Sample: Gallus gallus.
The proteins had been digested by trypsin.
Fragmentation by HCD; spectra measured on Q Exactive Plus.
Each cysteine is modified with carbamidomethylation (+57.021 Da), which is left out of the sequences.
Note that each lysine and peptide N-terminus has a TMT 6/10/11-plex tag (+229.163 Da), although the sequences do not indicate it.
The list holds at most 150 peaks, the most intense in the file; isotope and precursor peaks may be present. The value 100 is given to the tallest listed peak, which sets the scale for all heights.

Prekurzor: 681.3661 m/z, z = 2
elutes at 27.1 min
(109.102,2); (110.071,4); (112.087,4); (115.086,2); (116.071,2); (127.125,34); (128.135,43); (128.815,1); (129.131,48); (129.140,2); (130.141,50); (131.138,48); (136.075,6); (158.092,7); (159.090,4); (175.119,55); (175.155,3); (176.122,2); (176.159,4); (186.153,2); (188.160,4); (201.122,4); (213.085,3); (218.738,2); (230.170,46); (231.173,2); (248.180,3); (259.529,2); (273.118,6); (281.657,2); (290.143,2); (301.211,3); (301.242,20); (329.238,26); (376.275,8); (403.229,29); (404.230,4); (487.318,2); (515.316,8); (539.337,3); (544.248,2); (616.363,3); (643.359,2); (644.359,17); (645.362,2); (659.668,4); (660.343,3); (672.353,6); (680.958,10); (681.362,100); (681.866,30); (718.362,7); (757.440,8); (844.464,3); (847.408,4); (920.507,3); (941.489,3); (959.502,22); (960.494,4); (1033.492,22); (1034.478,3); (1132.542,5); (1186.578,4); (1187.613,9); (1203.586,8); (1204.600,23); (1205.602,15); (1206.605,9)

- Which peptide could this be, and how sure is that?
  {"VWELSDIDR": 0.99}

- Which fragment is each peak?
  {"112.09": "imm R-NH3", "127.13": "reporter ion", "128.14": "reporter ion", "129.13": "reporter ion", "129.14": "reporter ion", "130.14": "reporter ion", "131.14": "reporter ion", "158.09": "y1-NH3", "159.09": "imm W", "175.12": "y1", "176.12": "y1 isotope", "201.12": "internal-LS", "230.17": "tag ion", "231.17": "tag ion isotope", "273.12": "y2-NH3", "290.14": "y2", "301.24": "a1", "329.24": "b1", "403.23": "y3", "404.23": "y3 isotope", "487.32": "a2", "515.32": "b2", "616.36": "a3", "644.36": "b3", "645.36": "b3 isotope", "672.35": "prec-H2O++", "681.36": "prec++", "681.87": "prec++ isotope", "757.44": "b4", "844.46": "b5", "847.41": "y7", "941.49": "b6-H2O", "959.50": "b6", "1033.49": "y8", "1187.61": "b8"}